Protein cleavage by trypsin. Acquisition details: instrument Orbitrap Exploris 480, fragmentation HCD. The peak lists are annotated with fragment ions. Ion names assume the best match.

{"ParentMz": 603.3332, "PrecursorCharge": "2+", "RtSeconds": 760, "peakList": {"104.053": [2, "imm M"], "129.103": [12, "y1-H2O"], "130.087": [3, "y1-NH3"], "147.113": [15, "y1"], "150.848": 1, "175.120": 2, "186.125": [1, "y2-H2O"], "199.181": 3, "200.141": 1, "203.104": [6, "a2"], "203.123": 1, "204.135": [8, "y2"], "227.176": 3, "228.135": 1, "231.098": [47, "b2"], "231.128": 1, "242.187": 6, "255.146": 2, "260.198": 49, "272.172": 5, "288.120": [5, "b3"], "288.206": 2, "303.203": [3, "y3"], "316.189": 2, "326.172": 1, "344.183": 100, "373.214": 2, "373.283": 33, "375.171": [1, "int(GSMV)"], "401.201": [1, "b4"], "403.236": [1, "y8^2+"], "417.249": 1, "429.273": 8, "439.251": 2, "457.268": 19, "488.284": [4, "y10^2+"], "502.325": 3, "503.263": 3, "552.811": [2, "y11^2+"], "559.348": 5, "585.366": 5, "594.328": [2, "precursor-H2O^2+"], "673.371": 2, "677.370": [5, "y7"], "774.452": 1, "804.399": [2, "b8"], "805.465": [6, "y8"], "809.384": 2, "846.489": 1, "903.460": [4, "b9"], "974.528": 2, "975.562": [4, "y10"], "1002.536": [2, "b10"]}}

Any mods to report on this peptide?
No, none to report.

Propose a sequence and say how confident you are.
{"TEGIKGSMVVGK": "secure"}

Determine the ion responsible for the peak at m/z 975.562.
m/z 975.562 is y10: the last 10 residues (GIKGSMVVGK), charge 1+.

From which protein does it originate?
Roadblock/LAMTOR2 domain-containing protein (MMP1714, Q6LWJ5, Methanococcus maripaludis), residues 12 to 23.

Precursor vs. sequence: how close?
With a calculated m/z of 603.3316, the error comes to +2.7 ppm.

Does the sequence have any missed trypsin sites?
1 altogether: after K5.